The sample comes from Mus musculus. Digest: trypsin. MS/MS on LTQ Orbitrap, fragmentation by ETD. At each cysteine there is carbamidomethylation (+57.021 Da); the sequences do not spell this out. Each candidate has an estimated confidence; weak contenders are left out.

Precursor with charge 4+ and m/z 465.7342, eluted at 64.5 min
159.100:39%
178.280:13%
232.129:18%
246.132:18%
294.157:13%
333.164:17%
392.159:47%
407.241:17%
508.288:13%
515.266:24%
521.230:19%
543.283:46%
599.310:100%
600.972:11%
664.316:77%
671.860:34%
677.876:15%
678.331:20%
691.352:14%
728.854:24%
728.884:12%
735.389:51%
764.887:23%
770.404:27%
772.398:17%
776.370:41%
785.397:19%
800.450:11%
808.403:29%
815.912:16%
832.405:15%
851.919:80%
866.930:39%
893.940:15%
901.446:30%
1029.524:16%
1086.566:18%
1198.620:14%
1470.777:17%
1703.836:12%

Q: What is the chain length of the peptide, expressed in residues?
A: Residues: 16.

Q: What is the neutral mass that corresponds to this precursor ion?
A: The value is 1858.908 Da, the product of (m/z − 1.00728) and 4.

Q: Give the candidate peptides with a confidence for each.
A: DVCDLRRPAPSPFSSR
Probability: 99%

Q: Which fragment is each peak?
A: 159.10 z1 | 232.13 c2 | 246.13 z2 | 333.16 z3 | 392.16 c3 | 515.27 c8(2+) | 543.28 z10(2+) | 599.31 c10(2+) | 664.32 z6 | 677.88 z12(2+) | 691.35 c12(2+) | 735.39 z13(2+) | 764.89 c13(2+) | 776.37 c6 | 808.40 c14(2+) | 832.41 z8 | 851.92 c15(2+) | 1029.52 c8 | 1086.57 z10+H | 1470.78 z13+H